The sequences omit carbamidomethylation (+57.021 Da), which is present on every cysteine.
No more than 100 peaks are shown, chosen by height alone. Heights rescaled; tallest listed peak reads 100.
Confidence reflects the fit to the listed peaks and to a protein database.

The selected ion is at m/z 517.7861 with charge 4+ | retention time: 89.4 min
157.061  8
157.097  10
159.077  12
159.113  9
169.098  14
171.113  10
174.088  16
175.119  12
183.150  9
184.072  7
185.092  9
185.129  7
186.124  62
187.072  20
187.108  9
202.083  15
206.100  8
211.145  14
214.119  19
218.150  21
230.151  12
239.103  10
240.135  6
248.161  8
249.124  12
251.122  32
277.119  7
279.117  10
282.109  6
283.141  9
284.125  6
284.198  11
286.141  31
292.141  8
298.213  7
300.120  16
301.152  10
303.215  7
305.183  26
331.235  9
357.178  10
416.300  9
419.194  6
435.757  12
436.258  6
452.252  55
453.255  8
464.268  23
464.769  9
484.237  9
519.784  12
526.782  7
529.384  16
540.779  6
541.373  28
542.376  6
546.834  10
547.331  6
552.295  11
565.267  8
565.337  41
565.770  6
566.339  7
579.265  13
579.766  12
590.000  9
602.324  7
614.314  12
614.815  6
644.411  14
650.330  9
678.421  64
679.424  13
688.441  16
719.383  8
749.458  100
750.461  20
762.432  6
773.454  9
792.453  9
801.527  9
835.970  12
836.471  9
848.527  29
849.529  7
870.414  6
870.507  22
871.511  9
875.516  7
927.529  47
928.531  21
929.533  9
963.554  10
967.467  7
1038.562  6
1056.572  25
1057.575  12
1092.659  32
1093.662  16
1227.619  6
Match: NSVPSDFTKPGHIFPLIAK
Est. probability: 0.99
Modified residues: none | Elemental formula: C97H150N24O26 | Theoretical neutral mass: 2067.1153 Da | Precursor mass error: -0.0 ppm | Matched intensity: 17% | Backbone bonds with an ion: 10 of 18 | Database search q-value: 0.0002 | From protein: Riboflavin biosynthesis protein RibBA (ribA, D5RAX5) | Residues: 114-132 | Taxon: Fusobacterium nucleatum | Precursor neutral mass: 2067.115 Da | Order not shown by the fragments: N1-S2, D6-K9, P10-H12, P15-L16, A18-K19
Fragment annotation: 1092.66 is y10+, 541.37 is y5+, 218.15 is y2+, 1093.66 is y10+ iso1, 174.09 is a2+, 688.44 is y6+, 202.08 is b2+, 835.97 is y15++, 546.83 is y10++, 301.15 is b3+, 283.14 is b3-H2O+, 836.47 is y15++ iso1, 590.00 is y16+++, 801.53 is y7+, 792.45 is y14++, 331.24 is y3+, 184.07 is b2-H2O+, 284.13 is b3-NH3+, 547.33 is y10++ iso1, 542.38 is y5+ iso1
Probably co-isolated: ADVALIFGTK [z=2] - 187.07 is b2+, 248.16 is y2+, 286.14 is b3+, 305.18 is y3+, 357.18 is b4+, 452.25 is y4+, 565.34 is y5+, 678.42 is y6+, 749.46 is y7+, 848.53 is y8+, 963.55 is y9+

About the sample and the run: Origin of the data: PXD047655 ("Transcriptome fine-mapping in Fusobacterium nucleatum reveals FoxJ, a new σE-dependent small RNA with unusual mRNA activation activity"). Organism of origin: Fusobacterium nucleatum subsp. nucleatum ATCC 23726. Sample conditions: strain: ATCC 23726; material: cells; genome: NZ_CP028109.1. Proteins were subjected to digestion with trypsin. Mass spectrometer: Orbitrap Fusion. Fragmentation method: HCD.